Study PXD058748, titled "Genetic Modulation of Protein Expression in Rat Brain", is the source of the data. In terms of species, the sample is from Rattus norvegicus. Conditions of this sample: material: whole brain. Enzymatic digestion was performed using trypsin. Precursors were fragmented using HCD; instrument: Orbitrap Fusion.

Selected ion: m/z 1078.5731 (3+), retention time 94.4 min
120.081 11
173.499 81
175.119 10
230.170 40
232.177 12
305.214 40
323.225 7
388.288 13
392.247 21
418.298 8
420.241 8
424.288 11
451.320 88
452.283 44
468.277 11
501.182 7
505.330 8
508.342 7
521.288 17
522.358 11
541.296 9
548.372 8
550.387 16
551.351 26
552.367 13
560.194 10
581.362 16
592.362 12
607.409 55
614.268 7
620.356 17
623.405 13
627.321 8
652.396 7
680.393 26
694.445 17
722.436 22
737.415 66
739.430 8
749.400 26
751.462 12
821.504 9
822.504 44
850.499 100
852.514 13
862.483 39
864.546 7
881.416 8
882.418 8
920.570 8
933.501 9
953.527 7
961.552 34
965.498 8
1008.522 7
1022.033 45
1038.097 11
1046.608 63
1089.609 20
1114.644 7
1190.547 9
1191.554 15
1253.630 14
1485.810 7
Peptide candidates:
- [+304.2071]-YILSGDGAGDLFIINENTGDIQATK[+304.2071], strong, 90%
Molecular formula: C131[13C]14H231N31[15N]4O47
Matched intensity: 19%
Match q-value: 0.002
Species: Rattus norvegicus
Neutral mass: 3232.697 Da
Fragment matches:
- 451.320: y1
- 552.367: y2
- 623.405: y3
- 751.462: y4
- 864.546: y5
- 468.277: b1
- 581.362: b2
- 694.445: b3
- 953.527: b6
- 1253.630: b10
- 120.081: Imm-F
- 305.214: cleaved tag